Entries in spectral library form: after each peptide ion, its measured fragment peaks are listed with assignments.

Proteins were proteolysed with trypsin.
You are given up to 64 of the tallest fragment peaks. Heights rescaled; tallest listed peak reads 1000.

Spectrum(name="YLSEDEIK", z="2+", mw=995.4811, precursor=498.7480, msms=[
    (70.065, 10),
    (72.081, 27),
    (74.060, 14),
    (84.045, 27, "immonium E-H2O"),
    (84.080, 65, "immonium K-NH3"),
    (86.096, 473, "immonium L/I"),
    (87.055, 10),
    (88.039, 24, "immonium D"),
    (91.054, 14),
    (92.423, 11),
    (101.071, 12),
    (102.055, 24, "immonium E"),
    (110.071, 33),
    (119.049, 26),
    (120.080, 57),
    (129.102, 75, "y1-H2O"),
    (130.086, 55, "y1-NH3"),
    (136.076, 1000, "immonium Y"),
    (147.113, 82, "y1"),
    (173.128, 15, "int. LS-CO"),
    (201.122, 25, "int. LS"),
    (217.082, 38, "int. SE"),
    (245.076, 68, "int. ED"),
    (249.159, 506, "a2"),
    (260.196, 92, "y2"),
    (267.115, 33),
    (277.155, 56, "b2"),
    (332.108, 51, "int. SED"),
    (358.159, 13, "int. DEI"),
    (371.229, 30, "y3-H2O"),
    (389.239, 15, "y3"),
    (433.156, 25),
    (443.139, 11),
    (458.243, 32),
    (461.150, 121, "int. SEDE"),
    (504.266, 42, "y4"),
    (546.237, 28),
    (562.233, 30),
    (633.308, 14, "y5"),
    (720.340, 288, "y6"),
    (722.337, 14),
    (833.421, 45, "y7")
])
Conf.: very strong, 99%

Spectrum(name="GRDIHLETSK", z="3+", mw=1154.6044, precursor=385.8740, msms=[
    (84.083, 219),
    (86.096, 182, "immonium L/I"),
    (110.072, 277, "immonium H"),
    (120.080, 146),
    (129.102, 182, "y1-H2O"),
    (130.089, 91),
    (141.100, 128),
    (147.111, 146, "y1"),
    (186.126, 114),
    (197.101, 109, "b2-NH3"),
    (214.012, 537),
    (233.163, 146),
    (234.150, 256),
    (243.137, 97),
    (251.146, 164),
    (257.168, 164),
    (258.149, 109),
    (261.159, 91),
    (262.145, 92),
    (285.232, 128),
    (318.647, 164),
    (319.130, 96),
    (327.010, 114),
    (329.155, 949, "b3"),
    (335.199, 164, "y3"),
    (380.203, 96, "precursor-NH3+++"),
    (423.214, 128),
    (431.211, 115, "int. LETS"),
    (442.243, 393, "b4"),
    (446.223, 187, "y4-H2O"),
    (461.754, 142),
    (464.242, 219, "y4"),
    (487.253, 128),
    (493.225, 201),
    (493.252, 164),
    (496.250, 96, "b9-H2O++"),
    (505.772, 124),
    (510.244, 91),
    (510.272, 277),
    (510.291, 201),
    (551.310, 810),
    (577.313, 591, "y5"),
    (577.341, 182),
    (579.281, 109),
    (579.299, 387, "b5"),
    (579.303, 479),
    (579.319, 333),
    (586.294, 547),
    (623.339, 78),
    (693.393, 114),
    (709.355, 282),
    (714.359, 73),
    (714.372, 201, "y6"),
    (754.373, 201),
    (772.769, 128),
    (821.405, 146),
    (821.429, 438, "b7"),
    (827.463, 1000, "y7"),
    (837.453, 36),
    (904.472, 169, "b8-H2O"),
    (1027.515, 237),
    (1434.753, 170)
])
Conf.: very strong, 99%

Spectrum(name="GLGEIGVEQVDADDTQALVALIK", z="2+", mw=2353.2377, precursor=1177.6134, msms=[
    (86.101, 289),
    (171.115, 301, "b2"),
    (187.072, 529),
    (228.133, 373, "b3"),
    (240.098, 259),
    (244.093, 170),
    (254.150, 185),
    (255.132, 283),
    (258.110, 277),
    (260.190, 231),
    (260.204, 182),
    (269.104, 217),
    (284.196, 321, "int. ALV"),
    (286.139, 208, "int. GVE"),
    (294.143, 223),
    (300.154, 533, "int. LGE"),
    (311.168, 259),
    (312.152, 205),
    (329.181, 402, "a4"),
    (339.161, 326, "b4-H2O"),
    (353.221, 161),
    (357.176, 882, "b4"),
    (373.287, 193, "y3"),
    (383.147, 164),
    (396.185, 222),
    (411.219, 491),
    (414.193, 240),
    (424.253, 176),
    (425.235, 283),
    (428.252, 184),
    (442.258, 247),
    (444.316, 854, "y4"),
    (454.186, 176),
    (470.263, 170, "b5"),
    (495.246, 207),
    (495.269, 173),
    (510.270, 155),
    (513.273, 257),
    (524.311, 209),
    (527.275, 201, "b6"),
    (531.202, 315),
    (543.380, 342, "y5"),
    (598.352, 319, "a7"),
    (608.334, 385, "b7-H2O"),
    (626.351, 187, "b7"),
    (656.455, 253),
    (656.479, 212, "y6"),
    (717.250, 156),
    (717.273, 158),
    (727.504, 268, "y7"),
    (883.438, 184, "b9"),
    (927.364, 165),
    (956.609, 199, "y9"),
    (956.639, 158),
    (982.517, 164, "b10"),
    (1055.414, 159),
    (1071.625, 219, "y10"),
    (1186.616, 159),
    (1257.687, 242, "y12"),
    (1372.671, 445),
    (1372.720, 1000, "y13"),
    (1372.759, 362),
    (1471.790, 440, "y14"),
    (1471.839, 189)
])
Conf.: very strong, 99%

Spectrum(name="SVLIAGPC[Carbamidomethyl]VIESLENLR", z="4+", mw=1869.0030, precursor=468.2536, msms=[
    (86.102, 566),
    (120.086, 151),
    (136.074, 150),
    (159.114, 375, "a2"),
    (175.120, 263, "y1"),
    (177.117, 150),
    (187.107, 339, "b2"),
    (199.180, 160),
    (243.128, 198),
    (258.096, 150),
    (258.141, 229),
    (288.210, 188),
    (300.196, 648, "b3"),
    (315.106, 188),
    (330.177, 198),
    (338.184, 150),
    (358.162, 191),
    (362.218, 89),
    (371.223, 208),
    (386.160, 188),
    (394.201, 198),
    (401.183, 150),
    (402.242, 707, "y3"),
    (471.207, 355),
    (471.239, 150),
    (484.318, 123, "b5"),
    (485.294, 123),
    (513.274, 225, "y4-H2O"),
    (514.273, 272),
    (531.256, 150),
    (531.287, 1000, "y4"),
    (531.315, 304),
    (541.347, 124),
    (577.294, 188),
    (584.284, 151),
    (598.296, 123),
    (640.319, 160),
    (644.348, 161),
    (645.393, 161),
    (685.407, 160),
    (707.333, 150),
    (709.324, 161),
    (711.393, 262),
    (713.392, 123, "y6-H2O"),
    (722.424, 320),
    (729.886, 151),
    (731.375, 225),
    (731.403, 464, "y6"),
    (819.410, 198),
    (825.452, 151),
    (842.439, 229, "y7-H2O"),
    (860.451, 783, "y7"),
    (927.425, 75),
    (955.534, 75, "y8-H2O"),
    (973.517, 225, "y8"),
    (1014.598, 75),
    (1022.516, 75),
    (1040.564, 112),
    (1342.679, 151)
])
Conf.: very strong, 99%

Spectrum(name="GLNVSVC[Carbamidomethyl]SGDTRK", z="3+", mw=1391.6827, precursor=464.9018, msms=[
    (102.055, 10),
    (110.071, 151),
    (117.102, 20),
    (120.081, 10),
    (127.087, 51),
    (129.102, 121, "y1-H2O"),
    (130.086, 54, "y1-NH3"),
    (133.043, 128, "immonium C(cam)"),
    (136.076, 41),
    (141.102, 71),
    (143.118, 1000, "a2"),
    (147.113, 52, "y1"),
    (159.113, 214, "int. VS-CO"),
    (167.055, 11),
    (169.097, 79, "int. VS-H2O"),
    (171.113, 197, "b2"),
    (186.088, 31),
    (186.124, 378, "int. NV-CO"),
    (187.108, 74, "int. VS"),
    (197.092, 11),
    (214.119, 140, "int. NV"),
    (220.074, 11),
    (223.063, 14),
    (240.134, 13),
    (258.144, 14),
    (260.107, 13, "int. VC[Carbamidomethyl]"),
    (261.156, 10),
    (268.164, 13),
    (276.167, 62),
    (283.140, 84, "int. NVS-H2O"),
    (285.156, 79, "b3"),
    (301.150, 25, "int. NVS"),
    (359.027, 32),
    (360.028, 33),
    (361.026, 146),
    (382.210, 12),
    (404.262, 213, "y3"),
    (412.190, 28, "y7++"),
    (420.117, 13, "int. C[Carbamidomethyl]SGD"),
    (431.089, 58),
    (432.086, 36),
    (461.720, 11, "y8++"),
    (505.240, 12, "y9++"),
    (519.288, 13, "y4"),
    (535.248, 22),
    (543.293, 48),
    (576.309, 79, "y5"),
    (602.279, 12),
    (656.371, 55),
    (663.342, 172, "y6"),
    (677.268, 11),
    (695.274, 33),
    (805.366, 11, "y7-H2O"),
    (806.351, 13, "y7-NH3"),
    (823.373, 260, "y7"),
    (881.376, 24),
    (922.442, 70, "y8"),
    (1009.473, 155, "y9")
])
Conf.: very strong, 99%